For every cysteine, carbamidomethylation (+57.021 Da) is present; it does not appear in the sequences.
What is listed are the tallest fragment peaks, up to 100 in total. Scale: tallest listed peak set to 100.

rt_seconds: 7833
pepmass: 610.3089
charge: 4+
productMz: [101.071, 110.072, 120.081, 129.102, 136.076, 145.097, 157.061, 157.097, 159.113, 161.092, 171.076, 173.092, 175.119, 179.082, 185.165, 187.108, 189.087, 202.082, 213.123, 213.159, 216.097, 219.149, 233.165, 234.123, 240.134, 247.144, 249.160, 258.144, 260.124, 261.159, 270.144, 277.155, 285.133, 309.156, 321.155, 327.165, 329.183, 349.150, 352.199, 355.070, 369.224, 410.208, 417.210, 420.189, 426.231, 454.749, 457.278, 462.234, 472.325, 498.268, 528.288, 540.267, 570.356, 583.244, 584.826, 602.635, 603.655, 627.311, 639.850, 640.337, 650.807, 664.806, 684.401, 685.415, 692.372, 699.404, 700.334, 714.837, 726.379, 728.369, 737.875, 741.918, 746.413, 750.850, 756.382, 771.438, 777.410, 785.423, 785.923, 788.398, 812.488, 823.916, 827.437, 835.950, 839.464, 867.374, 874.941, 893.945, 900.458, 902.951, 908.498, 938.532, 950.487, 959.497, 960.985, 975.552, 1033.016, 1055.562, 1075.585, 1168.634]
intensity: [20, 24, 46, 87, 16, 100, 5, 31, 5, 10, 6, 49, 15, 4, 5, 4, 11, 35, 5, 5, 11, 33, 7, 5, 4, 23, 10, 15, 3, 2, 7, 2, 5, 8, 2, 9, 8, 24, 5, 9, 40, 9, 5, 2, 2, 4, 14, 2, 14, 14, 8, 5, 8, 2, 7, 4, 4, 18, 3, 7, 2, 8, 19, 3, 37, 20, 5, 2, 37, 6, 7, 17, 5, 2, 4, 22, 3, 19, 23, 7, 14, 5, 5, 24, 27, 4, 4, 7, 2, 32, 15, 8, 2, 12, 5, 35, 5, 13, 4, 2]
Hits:
1) TASNFLGTATHDFHVIVEEPPR [0.99]
Modified residues: none; Monoisotopic mass: 2437.2026 Da; Share of listed intensity explained: 37%; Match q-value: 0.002; Order taken from the database: T1-A2, N4-F5, G7-T8, H11-F13
Annotated peaks:
y(1)	175.119
y(3)	369.224
y(4)	498.268
y(5)	627.311
y(6)	726.379
y(7)	839.464
y(8)	938.532
y(9)	1075.585
y(12)^2	737.875
y(13)^2	788.398
y(14)^2	823.916
y(16)^2	902.951
y(17)^2	959.497
b(2)	173.092
b(3)	260.124
b(14)^2	750.850
y(3)-17	352.199
y(16)-18^2	893.945
y(17)-18^2	950.487
a(2)	145.097
int. SNF	349.150
int. ASNF	420.189
int. SNFL	462.234
immonium H	110.072
immonium F	120.081

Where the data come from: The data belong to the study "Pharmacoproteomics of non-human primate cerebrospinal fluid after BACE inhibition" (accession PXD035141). Derived from Macaca mulatta. The digest was prepared with trypsin. Fragmentation was carried out by HCD, with Q Exactive as the instrument.